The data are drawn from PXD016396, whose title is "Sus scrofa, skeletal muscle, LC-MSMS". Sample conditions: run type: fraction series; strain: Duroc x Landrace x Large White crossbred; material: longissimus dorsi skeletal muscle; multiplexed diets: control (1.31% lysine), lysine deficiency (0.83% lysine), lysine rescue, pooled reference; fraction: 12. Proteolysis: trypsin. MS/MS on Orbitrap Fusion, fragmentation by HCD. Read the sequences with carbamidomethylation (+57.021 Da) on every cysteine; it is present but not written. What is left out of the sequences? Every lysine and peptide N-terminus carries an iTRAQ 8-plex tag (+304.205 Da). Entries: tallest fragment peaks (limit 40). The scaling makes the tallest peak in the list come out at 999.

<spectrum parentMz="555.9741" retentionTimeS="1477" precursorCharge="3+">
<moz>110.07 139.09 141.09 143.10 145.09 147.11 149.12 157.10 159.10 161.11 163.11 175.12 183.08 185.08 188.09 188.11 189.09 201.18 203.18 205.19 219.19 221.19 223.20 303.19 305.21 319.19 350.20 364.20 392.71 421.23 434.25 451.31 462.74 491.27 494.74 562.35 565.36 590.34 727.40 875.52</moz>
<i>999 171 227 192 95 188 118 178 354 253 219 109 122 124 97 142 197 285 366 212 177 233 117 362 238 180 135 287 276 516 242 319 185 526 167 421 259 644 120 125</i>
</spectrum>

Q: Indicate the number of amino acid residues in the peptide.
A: 10 residues.

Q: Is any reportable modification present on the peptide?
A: Yes, modified as follows: oxidation on M7.

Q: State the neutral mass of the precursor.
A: Subtract 1.00728 from the m/z and multiply the result by 3: 1664.900 Da.

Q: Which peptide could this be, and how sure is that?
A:
1. EGVHGGM(ox)INK 0.99

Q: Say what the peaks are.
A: 110.07 Imm-H | 157.10 internal GV | 364.20 b4²⁺ | 392.71 b5²⁺ | 421.23 b6²⁺ | 434.25 b1 | 451.31 y1 | 491.27 b2 | 494.74 b7²⁺ | 562.35 a3 | 565.36 y2 | 590.34 b3 | 727.40 b4 | 875.52 y6-CH4SO

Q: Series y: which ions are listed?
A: y1 and y2.

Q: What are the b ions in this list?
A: b1, b2, b3, b4, b5, b6 and b7.

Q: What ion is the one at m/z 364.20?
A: At m/z 364.20: b4²⁺, corresponding to the first 4 residues (EGVH), charge 2+.

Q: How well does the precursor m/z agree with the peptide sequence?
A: Theory gives m/z 555.9783; the error is then -7.5 ppm.